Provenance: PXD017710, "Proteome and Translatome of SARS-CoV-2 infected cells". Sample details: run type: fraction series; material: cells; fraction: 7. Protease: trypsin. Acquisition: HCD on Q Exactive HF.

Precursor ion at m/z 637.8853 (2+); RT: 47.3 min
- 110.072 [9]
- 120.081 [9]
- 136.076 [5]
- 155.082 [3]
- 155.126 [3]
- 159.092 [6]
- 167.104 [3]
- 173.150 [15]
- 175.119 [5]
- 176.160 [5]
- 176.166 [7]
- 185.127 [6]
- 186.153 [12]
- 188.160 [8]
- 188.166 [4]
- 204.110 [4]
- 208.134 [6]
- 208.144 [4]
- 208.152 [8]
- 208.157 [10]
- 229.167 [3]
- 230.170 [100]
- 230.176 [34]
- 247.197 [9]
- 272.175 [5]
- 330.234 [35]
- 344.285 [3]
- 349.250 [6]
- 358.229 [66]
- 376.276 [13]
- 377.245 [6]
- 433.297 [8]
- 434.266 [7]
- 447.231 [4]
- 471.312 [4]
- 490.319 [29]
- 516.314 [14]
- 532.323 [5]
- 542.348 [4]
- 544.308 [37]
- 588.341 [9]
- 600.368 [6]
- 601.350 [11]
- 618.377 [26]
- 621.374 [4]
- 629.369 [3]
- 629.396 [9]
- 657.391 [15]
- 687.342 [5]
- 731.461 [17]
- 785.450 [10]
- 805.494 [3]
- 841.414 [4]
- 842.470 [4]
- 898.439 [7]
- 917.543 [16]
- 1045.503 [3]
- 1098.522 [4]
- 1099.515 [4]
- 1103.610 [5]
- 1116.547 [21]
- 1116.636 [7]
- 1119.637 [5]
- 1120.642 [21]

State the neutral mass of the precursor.
Neutral mass: 1273.756 Da; formula: (m/z − 1.00728) × 2.

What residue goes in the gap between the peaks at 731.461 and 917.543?
That is a gap of 186.082, so it matches tryptophan (W) (residue mass 186.079).

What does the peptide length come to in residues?
The peptide is 7 residues long.

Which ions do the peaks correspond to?
* 376.28 = y1 +K(tmt)
* 433.30 = y2 +G
* 490.32 = y3 +G
* 618.38 = y4 +Q
* 731.46 = y5 +I
* 917.54 = y6 +W
* 358.23 = b1 +(tmt)-Q
* 544.31 = b2 +W
* 657.39 = b3 +I
* 785.45 = b4 +Q
* 842.47 = b5 +G
* 600.37 = y4-H2O
* 601.35 = y4-NH3
* 330.23 = a1
* 516.31 = a2
* 629.40 = a3
* 629.37 = p-NH3²⁺
* 159.09 = imm W
* 230.17 = intact tag

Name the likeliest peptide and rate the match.
1) (tmt)-QWIQGGK(tmt) (99%)

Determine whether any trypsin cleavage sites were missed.
The peptide contains none.

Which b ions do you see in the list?
b1, b2, b3, b4 and b5.

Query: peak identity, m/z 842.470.
The ion at m/z 842.470 is b5, corresponding to the first 5 residues (QWIQG), charge 1+.